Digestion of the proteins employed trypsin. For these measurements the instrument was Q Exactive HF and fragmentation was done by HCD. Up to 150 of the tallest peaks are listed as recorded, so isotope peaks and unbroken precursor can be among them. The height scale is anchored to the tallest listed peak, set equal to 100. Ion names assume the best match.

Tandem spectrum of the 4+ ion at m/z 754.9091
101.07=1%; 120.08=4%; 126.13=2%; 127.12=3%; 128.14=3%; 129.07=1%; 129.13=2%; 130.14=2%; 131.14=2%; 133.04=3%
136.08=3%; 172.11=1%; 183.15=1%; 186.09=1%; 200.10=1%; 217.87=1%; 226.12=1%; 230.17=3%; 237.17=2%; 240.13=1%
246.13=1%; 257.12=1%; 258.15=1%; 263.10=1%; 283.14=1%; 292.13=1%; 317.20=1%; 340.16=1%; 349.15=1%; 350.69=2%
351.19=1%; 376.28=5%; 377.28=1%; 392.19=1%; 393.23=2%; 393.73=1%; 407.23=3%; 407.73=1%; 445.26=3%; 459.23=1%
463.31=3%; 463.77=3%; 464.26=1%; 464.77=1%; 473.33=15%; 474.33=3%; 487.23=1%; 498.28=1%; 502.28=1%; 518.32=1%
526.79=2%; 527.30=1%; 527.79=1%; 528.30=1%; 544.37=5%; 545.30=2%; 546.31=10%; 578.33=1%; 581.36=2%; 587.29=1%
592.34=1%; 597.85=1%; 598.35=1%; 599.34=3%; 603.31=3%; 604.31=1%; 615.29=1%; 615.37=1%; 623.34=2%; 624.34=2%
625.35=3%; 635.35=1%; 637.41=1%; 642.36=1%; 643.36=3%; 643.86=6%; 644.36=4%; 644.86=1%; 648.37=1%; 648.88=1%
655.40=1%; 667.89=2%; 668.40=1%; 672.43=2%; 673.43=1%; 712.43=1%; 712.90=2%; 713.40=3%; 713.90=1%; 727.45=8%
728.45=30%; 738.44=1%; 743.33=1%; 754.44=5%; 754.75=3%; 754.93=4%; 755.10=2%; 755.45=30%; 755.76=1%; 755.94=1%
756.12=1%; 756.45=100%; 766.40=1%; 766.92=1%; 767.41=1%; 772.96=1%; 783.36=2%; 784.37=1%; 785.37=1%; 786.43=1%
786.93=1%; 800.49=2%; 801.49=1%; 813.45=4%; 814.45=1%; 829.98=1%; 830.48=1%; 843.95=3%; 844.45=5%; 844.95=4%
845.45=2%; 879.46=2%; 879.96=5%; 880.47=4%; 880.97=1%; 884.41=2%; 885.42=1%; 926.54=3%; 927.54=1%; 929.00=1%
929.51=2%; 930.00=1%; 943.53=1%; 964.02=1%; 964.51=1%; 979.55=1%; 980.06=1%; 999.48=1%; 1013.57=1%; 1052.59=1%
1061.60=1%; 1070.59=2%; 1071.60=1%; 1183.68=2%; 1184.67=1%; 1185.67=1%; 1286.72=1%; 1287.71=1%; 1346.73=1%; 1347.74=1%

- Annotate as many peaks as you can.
  376.28 = y1 | 473.33 = y2 | 237.17 = y2++ | 544.37 = y3 | 672.43 = y4 | 800.49 = y6 | 1061.60 = y9 | 1286.72 = y12 | 643.86 = y12++ | 603.31 = b3 | 813.45 = b5 | 926.54 = b6 | 1013.57 = b7 | 1070.59 = b8 | 1183.68 = b9 | 1346.73 = b10 | 655.40 = y4-NH3 | 635.35 = y12-NH3++ | 1052.59 = b8-H2O | 186.09 = int. GAG | 200.10 = int. AGA | 226.12 = int. GAP | 257.12 = int. QGA | 283.14 = int. GAPG | 340.16 = int. PGAGG | 349.15 = int. YQG | 487.23 = int. PGAGGF | 101.07 = imm(Q) | 120.08 = imm(F) | 133.04 = imm(C(cam)) | 136.08 = imm(Y) | 230.17 = intact tag | 126.13 = reporter ion | 127.12 = reporter ion | 128.14 = reporter ion | 129.13 = reporter ion | 130.14 = reporter ion | 131.14 = reporter ion | 377.28 = y1 isotope | 474.33 = y2 isotope | 604.31 = b3 isotope | 644.36 = y12++ isotope | 644.86 = y12++ 2nd isotope | 673.43 = y4 isotope | 801.49 = y6 isotope | 814.45 = b5 isotope | 927.54 = b6 isotope | 1071.60 = b8 isotope | 1184.67 = b9 isotope | 1185.67 = b9 2nd isotope | 1287.71 = y12 isotope | 1347.74 = b10 isotope

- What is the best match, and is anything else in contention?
  (+229.16)-VC(+57.02)NPIISGLYQGAGAPGAGGFGAQAPK(+229.16), 0.99

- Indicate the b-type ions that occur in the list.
  b3, b5, b6, b7, b8, b9 and b10.

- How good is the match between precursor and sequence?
  theoretical_mz=754.9074; error=+2.2 ppm.

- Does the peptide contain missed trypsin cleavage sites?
  The peptide contains none.

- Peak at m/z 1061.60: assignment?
  The peak at m/z 1061.60 is y9: the last 9 residues (GGFGAQAPK), charge 1+.